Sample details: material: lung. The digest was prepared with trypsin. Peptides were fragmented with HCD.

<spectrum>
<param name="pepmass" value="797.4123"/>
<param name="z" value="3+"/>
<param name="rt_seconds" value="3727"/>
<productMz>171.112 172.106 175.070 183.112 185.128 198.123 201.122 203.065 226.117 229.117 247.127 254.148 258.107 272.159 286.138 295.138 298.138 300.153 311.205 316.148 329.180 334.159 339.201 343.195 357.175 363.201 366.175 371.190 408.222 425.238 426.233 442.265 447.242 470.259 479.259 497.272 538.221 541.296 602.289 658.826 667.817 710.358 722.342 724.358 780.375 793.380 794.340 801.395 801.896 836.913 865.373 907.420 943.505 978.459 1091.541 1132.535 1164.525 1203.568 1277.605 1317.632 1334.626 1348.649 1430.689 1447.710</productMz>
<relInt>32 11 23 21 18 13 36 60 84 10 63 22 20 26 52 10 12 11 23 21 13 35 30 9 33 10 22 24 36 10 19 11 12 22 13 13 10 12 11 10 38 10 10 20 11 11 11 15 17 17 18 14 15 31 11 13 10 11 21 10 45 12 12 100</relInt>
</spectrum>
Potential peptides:
1. VADALANAAGHLDDLPGALSALSDL | 99%
Calculated monoisotopic mass: 2389.2125 Da | Neutral mass: 2389.215 Da | Termini: one end was not made by the enzyme
Ion assignments:
| m/z | ion |
|---|---|
| 1447.710 | b15+ |
| 226.117 | int(PGA) |
| 247.127 | y2+ |
| 203.065 | int(SD) |
| 286.138 | b3+ |
| 1334.626 | b14+ |
| 667.817 | b14++ |
| 201.122 | int(LS) |
| 334.159 | y3+ |
| 357.175 | b4+ |
| 171.112 | b2+ |
| 339.201 | int(LPGA) |
| 272.159 | int(ALS) |
| 371.190 | int(ADAL) |
| 175.070 | int(SD-CO) |
| 366.175 | int(HLD) |
| 470.259 | b5+ |
| 254.148 | int(ALS-H2O) |
| 183.112 | int(LS-H2O) |
| 316.148 | y3-H2O+ |
| 724.358 | b15++ |
| 258.107 | int(ADA) |
| 426.233 | int(PGALS) |
| 185.128 | int(AL) |
| 801.896 | b17++ iso1 |
| 836.913 | b18++ |
| 801.395 | b17++ |
| 943.505 | y10+ |
| 497.272 | int(PGALSA) |
| 329.180 | a4+ |
| 541.296 | b6+ |
| 1430.689 | b15-NH3+ |
| 447.242 | y4+ |
| 300.153 | int(DAL) |
| 442.265 | a5+ |
| 229.117 | y2-H2O+ |
| 343.195 | int(ALSA) |